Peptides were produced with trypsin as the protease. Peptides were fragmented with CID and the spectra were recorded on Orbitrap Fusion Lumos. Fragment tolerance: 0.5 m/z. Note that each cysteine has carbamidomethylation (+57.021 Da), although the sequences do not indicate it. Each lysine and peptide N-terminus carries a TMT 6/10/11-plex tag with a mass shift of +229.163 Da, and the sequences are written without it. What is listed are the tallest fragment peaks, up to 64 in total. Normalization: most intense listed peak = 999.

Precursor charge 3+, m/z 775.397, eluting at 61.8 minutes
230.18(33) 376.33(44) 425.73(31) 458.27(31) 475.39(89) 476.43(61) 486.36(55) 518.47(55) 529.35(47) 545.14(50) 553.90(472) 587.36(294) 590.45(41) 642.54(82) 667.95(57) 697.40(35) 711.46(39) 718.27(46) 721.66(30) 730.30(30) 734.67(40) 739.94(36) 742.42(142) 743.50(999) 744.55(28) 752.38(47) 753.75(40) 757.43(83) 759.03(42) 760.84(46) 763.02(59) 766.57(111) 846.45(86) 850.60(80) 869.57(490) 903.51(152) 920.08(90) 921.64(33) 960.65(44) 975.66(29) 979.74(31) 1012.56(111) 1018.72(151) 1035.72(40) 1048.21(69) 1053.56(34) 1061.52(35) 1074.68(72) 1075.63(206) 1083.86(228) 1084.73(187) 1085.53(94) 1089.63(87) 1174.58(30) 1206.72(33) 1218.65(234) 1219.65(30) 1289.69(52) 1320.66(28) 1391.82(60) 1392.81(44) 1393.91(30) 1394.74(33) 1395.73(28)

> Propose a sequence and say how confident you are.
1) AGGGDMQGWEAPAPQRPLTR | 99%

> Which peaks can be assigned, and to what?
m/z 486.36: y4
m/z 518.47: y9(2+)
m/z 553.90: y10(2+)
m/z 587.36: b5
m/z 642.54: y5
m/z 711.46: y12(2+)
m/z 739.94: y13(2+)
m/z 846.45: b7
m/z 850.60: y7-NH3
m/z 869.57: y15(2+)
m/z 903.51: b8
m/z 920.08: b16(2+)
m/z 921.64: y8-NH3
m/z 1012.56: y19(2+)
m/z 1018.72: y9-NH3
m/z 1035.72: y9
m/z 1075.63: b19(2+)
m/z 1089.63: b9
m/z 1218.65: b10
m/z 1219.65: b10 isotope
m/z 1289.69: b11

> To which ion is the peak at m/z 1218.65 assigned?
At m/z 1218.65: b10, corresponding to the first 10 residues (AGGGDMQGWE), charge 1+.